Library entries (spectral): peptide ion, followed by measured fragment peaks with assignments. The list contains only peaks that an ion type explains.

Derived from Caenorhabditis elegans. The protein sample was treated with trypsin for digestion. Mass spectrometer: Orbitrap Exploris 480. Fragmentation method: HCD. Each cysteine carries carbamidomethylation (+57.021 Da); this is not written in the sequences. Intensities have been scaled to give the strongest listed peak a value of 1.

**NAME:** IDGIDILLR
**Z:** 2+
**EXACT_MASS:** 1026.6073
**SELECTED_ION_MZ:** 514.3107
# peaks
1. 158.092,0.04 y1-NH3
2. 175.118,0.20 y1
3. 201.122,0.31 a2
4. 229.117,0.32 b2
5. 286.139,0.36 b3
6. 288.204,0.04 y2
7. 401.285,0.07 y3
8. 629.394,0.87 y5
9. 742.483,0.08 y6
10. 799.498,0.95 y7
11. 896.513,0.04 y8-H2O
12. 914.525,1.00 y8
Match confidence: very high, 99%

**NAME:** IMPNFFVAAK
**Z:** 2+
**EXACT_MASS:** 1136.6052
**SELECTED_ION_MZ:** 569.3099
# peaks
1. 120.080,0.29 imm(F)
2. 129.101,0.27 y1-H2O
3. 147.112,0.26 y1
4. 217.136,0.87 a2
5. 242.148,0.96 VAA internal
6. 245.129,0.22 b2
7. 388.253,0.18 y4
8. 438.743,0.15 y8-NH3++
9. 447.245,1.00 y8++
10. 682.397,0.25 y6
11. 796.438,0.44 y7
12. 893.493,0.87 y8
Match confidence: very high, 99%

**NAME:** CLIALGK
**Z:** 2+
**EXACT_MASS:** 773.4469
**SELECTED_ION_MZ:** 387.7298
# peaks
1. 129.102,0.32 y1-H2O
2. 130.086,0.13 y1-NH3
3. 133.042,0.26 a1
4. 147.112,0.19 y1
5. 157.132,0.15 IA-CO internal
6. 185.129,0.11 IA internal
7. 186.124,0.10 y2-H2O
8. 204.133,0.46 y2
9. 246.126,1.00 a2
10. 274.121,0.20 b2
11. 317.216,0.29 y3
12. 378.722,0.06 precursor-H2O++
13. 501.336,0.50 y5
14. 614.420,0.13 y6
Match confidence: very high, 98%